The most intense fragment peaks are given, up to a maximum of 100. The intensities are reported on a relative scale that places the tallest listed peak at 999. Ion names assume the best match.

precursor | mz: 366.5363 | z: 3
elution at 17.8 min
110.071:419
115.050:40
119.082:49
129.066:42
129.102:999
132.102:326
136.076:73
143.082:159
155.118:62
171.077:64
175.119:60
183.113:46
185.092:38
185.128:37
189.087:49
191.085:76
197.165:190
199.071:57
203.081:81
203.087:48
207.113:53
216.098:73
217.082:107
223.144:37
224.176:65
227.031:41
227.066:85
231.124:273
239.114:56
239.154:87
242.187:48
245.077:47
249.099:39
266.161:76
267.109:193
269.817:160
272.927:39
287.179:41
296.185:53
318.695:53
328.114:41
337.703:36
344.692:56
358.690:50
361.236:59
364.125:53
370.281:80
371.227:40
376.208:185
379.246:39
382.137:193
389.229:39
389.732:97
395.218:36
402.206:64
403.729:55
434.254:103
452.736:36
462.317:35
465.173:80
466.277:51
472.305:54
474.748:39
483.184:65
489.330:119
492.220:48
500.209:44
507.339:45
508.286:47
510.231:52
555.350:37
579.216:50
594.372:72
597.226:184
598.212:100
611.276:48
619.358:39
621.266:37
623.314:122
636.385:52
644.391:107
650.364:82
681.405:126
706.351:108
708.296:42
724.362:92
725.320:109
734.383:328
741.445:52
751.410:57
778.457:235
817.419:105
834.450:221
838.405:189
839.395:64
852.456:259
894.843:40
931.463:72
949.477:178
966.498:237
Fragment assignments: y1 (132.102), b2 (242.187), b3 (370.281), b4 (507.339), b5 (636.385), b5^2 (318.695), b6 (751.410), b6^2 (376.208), b7 (852.456), b8 (966.498), y7-H2O (838.405), y7-NH3 (839.395), b2-H2O (224.176), b4-H2O (489.330), b5-NH3 (619.358), b6-NH3 (734.383), b7-H2O (834.450), b8-NH3 (949.477), b8-H2O^2 (474.748), internal HED-H2O (364.125), internal LKH (379.246), internal HED (382.137), internal HEDT (483.184), internal LKHE (508.286), internal KHED (510.231), Imm-H (110.071)
Best match: KLKHEDTNL
Conf.: medium, 75%
Runners-up: KIKHEDTNL, very low, 25%
These differ only by I and L, which have the same mass.
Precursor neutral mass: 1096.587 Da

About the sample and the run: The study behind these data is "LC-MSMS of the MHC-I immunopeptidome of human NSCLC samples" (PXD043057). The biological source of the sample is Homo sapiens. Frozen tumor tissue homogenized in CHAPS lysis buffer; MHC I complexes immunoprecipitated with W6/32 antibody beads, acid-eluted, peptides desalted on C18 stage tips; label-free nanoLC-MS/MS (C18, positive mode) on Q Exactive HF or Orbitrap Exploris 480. Experimental condition: material: lung tumor tissue; clinical group: non-small cell lung carcinoma; extract: MHC class I immunoprecipitation (W6/32), eluted peptides. The peptides under study were measured in the absence of a protease digestion step.